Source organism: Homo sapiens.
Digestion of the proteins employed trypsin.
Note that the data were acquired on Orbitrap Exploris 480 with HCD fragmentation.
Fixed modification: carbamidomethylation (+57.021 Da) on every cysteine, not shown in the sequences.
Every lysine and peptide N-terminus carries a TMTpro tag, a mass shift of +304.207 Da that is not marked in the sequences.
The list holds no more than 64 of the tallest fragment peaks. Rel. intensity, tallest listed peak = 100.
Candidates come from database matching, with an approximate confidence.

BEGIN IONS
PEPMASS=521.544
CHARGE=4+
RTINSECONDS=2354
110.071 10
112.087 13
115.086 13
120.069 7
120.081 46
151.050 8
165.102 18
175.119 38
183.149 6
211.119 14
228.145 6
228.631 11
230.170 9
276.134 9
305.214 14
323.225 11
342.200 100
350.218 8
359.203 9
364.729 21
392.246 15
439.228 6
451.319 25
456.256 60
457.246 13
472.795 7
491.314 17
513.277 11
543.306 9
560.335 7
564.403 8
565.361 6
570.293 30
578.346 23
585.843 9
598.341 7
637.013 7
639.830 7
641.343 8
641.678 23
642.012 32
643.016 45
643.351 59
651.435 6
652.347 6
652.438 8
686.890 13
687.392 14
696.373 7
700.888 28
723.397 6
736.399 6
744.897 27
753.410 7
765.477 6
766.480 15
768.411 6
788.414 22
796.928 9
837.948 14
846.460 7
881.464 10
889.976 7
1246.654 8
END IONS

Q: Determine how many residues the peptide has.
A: Residue count: 16.

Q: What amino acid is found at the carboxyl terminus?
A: Arginine [R].

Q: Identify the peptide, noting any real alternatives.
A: SVSPLRPETEARPPSR, 0.99

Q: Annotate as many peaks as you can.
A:
112.09 → immonium R-NH3
175.12 → y1
228.15 → internal AR
228.63 → y4++
305.21 → whole tag
342.20 → y6++
359.20 → y3
392.25 → b1
439.23 → y4-NH3
456.26 → y4
457.25 → y8++
472.80 → b6++
491.31 → b2
543.31 → b12+++
560.34 → b3-H2O
570.29 → y10++
578.35 → b3
585.84 → b8++
637.01 → b15+++
639.83 → y11-NH3++
696.37 → y12-NH3++
700.89 → b10++
736.40 → b11++
744.90 → y13-NH3++
753.41 → y13++
788.41 → y14-NH3++
796.93 → y14++
837.95 → y15-NH3++
846.46 → y15++

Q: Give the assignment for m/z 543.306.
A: m/z 543.306 = b12+++; the first 12 residues (SVSPLRPETEAR), charge 3+.